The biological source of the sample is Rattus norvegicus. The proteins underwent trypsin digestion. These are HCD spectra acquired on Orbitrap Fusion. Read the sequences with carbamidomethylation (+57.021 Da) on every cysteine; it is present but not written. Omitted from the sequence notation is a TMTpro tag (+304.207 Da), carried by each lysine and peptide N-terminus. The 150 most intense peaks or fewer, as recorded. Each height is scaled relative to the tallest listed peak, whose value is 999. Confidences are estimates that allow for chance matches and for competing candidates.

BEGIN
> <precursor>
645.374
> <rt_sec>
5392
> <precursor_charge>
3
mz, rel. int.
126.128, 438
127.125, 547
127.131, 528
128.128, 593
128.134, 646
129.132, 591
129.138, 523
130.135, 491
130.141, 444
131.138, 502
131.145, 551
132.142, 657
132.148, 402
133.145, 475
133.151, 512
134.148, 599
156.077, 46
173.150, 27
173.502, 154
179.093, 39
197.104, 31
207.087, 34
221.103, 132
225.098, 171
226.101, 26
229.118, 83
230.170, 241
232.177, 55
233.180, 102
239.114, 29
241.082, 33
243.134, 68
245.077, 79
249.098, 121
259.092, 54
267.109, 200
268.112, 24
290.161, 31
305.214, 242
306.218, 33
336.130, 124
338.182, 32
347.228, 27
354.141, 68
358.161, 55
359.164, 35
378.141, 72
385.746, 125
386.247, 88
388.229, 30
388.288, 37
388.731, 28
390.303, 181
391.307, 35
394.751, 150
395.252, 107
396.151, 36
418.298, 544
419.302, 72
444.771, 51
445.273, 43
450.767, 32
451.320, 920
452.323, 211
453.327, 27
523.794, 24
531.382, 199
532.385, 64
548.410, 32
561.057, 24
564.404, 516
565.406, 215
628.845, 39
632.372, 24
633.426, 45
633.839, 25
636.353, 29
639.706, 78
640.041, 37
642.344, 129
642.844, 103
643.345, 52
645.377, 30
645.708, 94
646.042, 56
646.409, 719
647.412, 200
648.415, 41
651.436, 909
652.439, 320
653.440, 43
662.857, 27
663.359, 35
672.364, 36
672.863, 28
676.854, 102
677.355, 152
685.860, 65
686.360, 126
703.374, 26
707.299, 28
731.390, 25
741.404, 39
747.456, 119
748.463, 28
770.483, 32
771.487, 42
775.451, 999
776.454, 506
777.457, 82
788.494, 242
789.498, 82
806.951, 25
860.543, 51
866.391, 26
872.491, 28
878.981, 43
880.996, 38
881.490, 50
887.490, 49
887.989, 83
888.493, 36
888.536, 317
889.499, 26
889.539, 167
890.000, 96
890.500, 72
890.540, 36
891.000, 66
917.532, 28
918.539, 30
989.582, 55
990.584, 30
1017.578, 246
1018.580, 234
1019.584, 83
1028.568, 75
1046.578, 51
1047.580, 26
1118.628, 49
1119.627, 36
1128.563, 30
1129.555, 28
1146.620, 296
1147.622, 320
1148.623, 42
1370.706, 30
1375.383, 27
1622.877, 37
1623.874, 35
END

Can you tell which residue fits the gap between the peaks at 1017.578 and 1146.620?
A residue mass of 129.043, that of glutamate (E), matches the observed gap of 129.042.

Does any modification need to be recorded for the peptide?
None.

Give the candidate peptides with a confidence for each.
ILDEIEEHSIK (99%)

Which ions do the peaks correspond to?
126.13 tag reporter; 127.13 tag reporter; 127.13 tag reporter; 128.13 tag reporter; 128.13 tag reporter; 129.13 tag reporter; 129.14 tag reporter; 130.14 tag reporter; 130.14 tag reporter; 131.14 tag reporter; 131.15 tag reporter; 132.14 tag reporter; 132.15 tag reporter; 133.15 tag reporter; 133.15 tag reporter; 134.15 tag reporter; 197.10 int. HS-CO; 207.09 int. HS-H2O; 225.10 int. HS; 226.10 int. HS 13C; 229.12 int. LD; 239.11 int. EH-CO; 241.08 int. EE-H2O; 243.13 int. EI; 245.08 int. DE; 249.10 int. EH-H2O; 259.09 int. EE; 267.11 int. EH; 268.11 int. EH 13C; 305.21 whole tag; 306.22 whole tag 13C; 336.13 int. EHS-H2O; 338.18 int. HSI; 354.14 int. EHS; 358.16 int. LDE; 378.14 int. EEH-H2O; 385.75 y4-H2O^2+; 386.25 y4-H2O^2+ 13C; 390.30 a1; 391.31 a1 13C; 394.75 y4^2+; 395.25 y4^2+ 13C; 396.15 int. EEH; 418.30 b1; 419.30 b1 13C; 451.32 y1; 452.32 y1 13C; 453.33 y1 13C2; 523.79 y6^2+; 531.38 b2; 532.39 b2 13C; 564.40 y2; 565.41 y2 13C; 633.43 y3-H2O; 642.34 b8^2+; 642.84 b8^2+ 13C; 643.35 b8^2+ 13C2; 645.38 precursor^3+; 651.44 y3; 652.44 y3 13C; 653.44 y3 13C2; 676.85 b9-H2O^2+; 677.36 b9-H2O^2+ 13C; 685.86 b9^2+; 747.46 a4; 748.46 a4 13C; 770.48 y4-H2O; 775.45 b4; 776.45 b4 13C; 777.46 b4 13C2; 788.49 y4; 789.50 y4 13C; 860.54 a5; 888.54 b5; 889.54 b5 13C; 890.54 b5 13C2; 917.53 y5; 918.54 y5 13C; 989.58 a6; 990.58 a6 13C; 1017.58 b6; 1018.58 b6 13C; 1019.58 b6 13C2; 1028.57 y6-H2O; 1046.58 y6; 1047.58 y6 13C; 1118.63 a7; 1119.63 a7 13C; 1146.62 b7; 1147.62 b7 13C; 1148.62 b7 13C2; 1370.71 b9